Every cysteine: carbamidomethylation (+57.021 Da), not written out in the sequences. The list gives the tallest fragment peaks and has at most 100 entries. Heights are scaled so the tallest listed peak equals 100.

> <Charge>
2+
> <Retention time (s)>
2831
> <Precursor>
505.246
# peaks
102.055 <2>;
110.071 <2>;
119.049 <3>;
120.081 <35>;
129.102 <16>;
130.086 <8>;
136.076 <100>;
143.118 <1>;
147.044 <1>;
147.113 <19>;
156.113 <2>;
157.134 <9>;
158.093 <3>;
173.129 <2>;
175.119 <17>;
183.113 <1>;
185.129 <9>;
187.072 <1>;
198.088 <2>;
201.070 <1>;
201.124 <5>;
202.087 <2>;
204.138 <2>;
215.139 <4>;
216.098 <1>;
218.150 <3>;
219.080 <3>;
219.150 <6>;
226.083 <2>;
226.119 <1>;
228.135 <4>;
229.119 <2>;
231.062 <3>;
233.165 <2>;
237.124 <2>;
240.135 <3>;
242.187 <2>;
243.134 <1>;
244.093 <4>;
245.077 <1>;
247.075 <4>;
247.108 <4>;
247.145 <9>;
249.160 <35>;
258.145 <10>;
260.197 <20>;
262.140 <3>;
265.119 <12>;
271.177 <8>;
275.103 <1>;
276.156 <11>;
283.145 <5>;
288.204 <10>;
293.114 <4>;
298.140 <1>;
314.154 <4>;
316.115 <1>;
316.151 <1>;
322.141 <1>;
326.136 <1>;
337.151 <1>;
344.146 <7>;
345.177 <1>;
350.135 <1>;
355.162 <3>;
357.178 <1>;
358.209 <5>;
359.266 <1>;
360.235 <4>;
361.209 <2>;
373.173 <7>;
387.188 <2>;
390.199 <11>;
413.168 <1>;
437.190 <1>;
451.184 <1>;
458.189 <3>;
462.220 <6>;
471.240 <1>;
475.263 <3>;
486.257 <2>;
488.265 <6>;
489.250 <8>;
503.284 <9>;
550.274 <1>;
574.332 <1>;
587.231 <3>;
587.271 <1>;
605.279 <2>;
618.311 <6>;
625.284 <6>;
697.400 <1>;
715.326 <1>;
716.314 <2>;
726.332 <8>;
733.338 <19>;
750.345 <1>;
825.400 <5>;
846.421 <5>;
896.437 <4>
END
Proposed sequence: YIDDLNEK 99%
Chemical formula: C44H68N10O17
Backbone bonds with an ion: 7 of 7
Protein match: Anaerobic ribonucleoside-triphosphate reductase (nrdD, D5RA83)
Residues: 247-254
Protein's organism: Fusobacterium nucleatum
Precursor neutral mass: 1008.477 Da
Peak annotations: 136.076 (imm. Y); 249.160 (a2); 733.338 (y6); 147.113 (y1); 129.102 (y1-H2O); 390.199 (y3); 276.156 (y2); 258.145 (y2-H2O); 503.284 (y4); 130.086 (y1-NH3); 344.146 (int. IDD); 373.173 (y3-NH3); 618.311 (y5); 846.421 (y7); 201.124 (int. ID-CO); 228.135 (int. LN); 244.093 (int. NE); 458.189 (int. DDLN); 231.062 (int. DD); 102.055 (imm. E); 229.119 (int. ID); 486.257 (y4-NH3); 226.083 (int. NE-H2O); 357.178 (int. LNE); 715.326 (y6-H2O); 216.098 (int. NE-CO)

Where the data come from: Sampled organism(s): Fusobacterium nucleatum subsp. nucleatum ATCC 23726. Experimental condition: strain: ATCC 23726; material: cells; genome: NZ_CP028109.1. The sample was digested using trypsin. The fragmentation method was HCD, and the measurements were made on Orbitrap Fusion.